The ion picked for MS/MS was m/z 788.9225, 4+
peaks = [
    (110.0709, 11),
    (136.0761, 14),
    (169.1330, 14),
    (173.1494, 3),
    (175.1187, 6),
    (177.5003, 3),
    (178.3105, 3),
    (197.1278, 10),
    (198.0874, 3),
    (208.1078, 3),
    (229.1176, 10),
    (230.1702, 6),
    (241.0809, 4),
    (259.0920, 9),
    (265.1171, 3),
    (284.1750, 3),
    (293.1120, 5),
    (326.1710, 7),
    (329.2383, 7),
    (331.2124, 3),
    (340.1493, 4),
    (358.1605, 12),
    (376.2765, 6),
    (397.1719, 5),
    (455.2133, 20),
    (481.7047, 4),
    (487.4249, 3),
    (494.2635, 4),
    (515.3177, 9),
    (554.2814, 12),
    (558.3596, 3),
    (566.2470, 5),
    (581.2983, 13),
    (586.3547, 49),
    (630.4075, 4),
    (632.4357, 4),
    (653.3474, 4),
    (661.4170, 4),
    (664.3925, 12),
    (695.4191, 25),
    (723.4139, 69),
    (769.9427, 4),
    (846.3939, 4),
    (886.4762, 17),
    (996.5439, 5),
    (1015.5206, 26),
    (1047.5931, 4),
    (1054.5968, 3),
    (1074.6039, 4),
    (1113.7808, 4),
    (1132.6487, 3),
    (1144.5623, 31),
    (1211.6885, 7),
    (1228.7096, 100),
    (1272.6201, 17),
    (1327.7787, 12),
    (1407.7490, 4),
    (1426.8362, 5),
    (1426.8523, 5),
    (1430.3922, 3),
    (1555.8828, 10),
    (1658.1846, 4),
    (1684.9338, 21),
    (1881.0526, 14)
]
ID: [TMT6plex]-VWAHYEEQPVEEVVPVLEEK[TMT6plex]ER, confident
Mods: a TMT 6/10/11-plex tag on the N-terminus and a TMT 6/10/11-plex tag on K20 | Calculated mass: 3151.6596 Da | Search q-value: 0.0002 | Neutral mass: 3151.661 Da
Fragment annotation: 110.0709 imm(H), 136.0761 imm(Y), 169.1330 int. PV-CO, 175.1187 y1, 197.1278 int. PV, 229.1176 int. VE, 230.1702 cleaved tag, 241.0809 int. EE-H2O, 259.0920 int. EE, 265.1171 int. YE-CO, 293.1120 int. YE, 326.1710 int. PVE, 329.2383 b1, 331.2124 y3^2, 340.1493 int. VEE-H2O, 358.1605 int. VEE, 455.2133 int. PVEE, 515.3177 b2, 554.2814 int. PVEEV, 558.3596 a3, 586.3547 b3, 653.3474 int. PVEEVV, 661.4170 y3, 664.3925 y9^2, 695.4191 a4, 723.4139 b4, 886.4762 b5, 996.5439 y15-NH3^2, 1015.5206 b6, 1144.5623 b7, 1211.6885 y8-NH3, 1228.7096 y8, 1272.6201 b8, 1327.7787 y9, 1426.8523 y10, 1555.8828 y11, 1684.9338 y12, 1881.0526 y14

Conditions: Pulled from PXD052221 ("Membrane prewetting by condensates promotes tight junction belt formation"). The sample was sourced from Canis lupus familiaris. Recorded for this sample: strain: MDCK-II. Digestion was done with trypsin. The instrument in this experiment was Orbitrap Fusion Lumos.